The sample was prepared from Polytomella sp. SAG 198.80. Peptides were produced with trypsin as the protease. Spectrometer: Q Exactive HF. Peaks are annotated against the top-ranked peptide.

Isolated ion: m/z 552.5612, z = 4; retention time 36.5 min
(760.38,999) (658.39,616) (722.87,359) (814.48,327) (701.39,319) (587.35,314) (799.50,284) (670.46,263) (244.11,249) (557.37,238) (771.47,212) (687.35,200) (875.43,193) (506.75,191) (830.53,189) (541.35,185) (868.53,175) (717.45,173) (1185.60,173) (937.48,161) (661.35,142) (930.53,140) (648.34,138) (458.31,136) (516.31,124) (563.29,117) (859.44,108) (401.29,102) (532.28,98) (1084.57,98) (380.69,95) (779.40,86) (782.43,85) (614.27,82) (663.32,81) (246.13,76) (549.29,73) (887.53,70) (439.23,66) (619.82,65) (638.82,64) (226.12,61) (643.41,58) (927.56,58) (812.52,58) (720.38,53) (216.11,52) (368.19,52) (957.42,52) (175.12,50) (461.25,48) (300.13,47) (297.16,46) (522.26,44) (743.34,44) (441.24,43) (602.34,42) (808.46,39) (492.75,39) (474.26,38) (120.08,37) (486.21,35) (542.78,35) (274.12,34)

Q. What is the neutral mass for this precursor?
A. It is 2206.216 Da, since (m/z − 1.00728) × 4 gives that value.

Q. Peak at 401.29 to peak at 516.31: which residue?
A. Delta = 115.02; match: aspartate (D) (residue mass 115.03).

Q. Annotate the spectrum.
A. 175.12 (y1 +R); 401.29 (y3 +LL); 516.31 (y4 +D); 587.35 (y5 +A); 658.39 (y6 +A); 771.47 (y7 +L); 868.53 (y8 +P); 226.12 (b3 +PGA); 297.16 (b4 +A); 368.19 (b5 +A); 439.23 (b6 +A); 875.43 (b10); 506.75 (b11 2+ +H); 563.29 (b12 2+ +L); 522.26 (b7-H2O); 661.35 (b14-H2O 2+)

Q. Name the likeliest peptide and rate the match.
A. PGAAAATPTHHLLTPLAADLLR
How sure: 99%
Other possibilities: -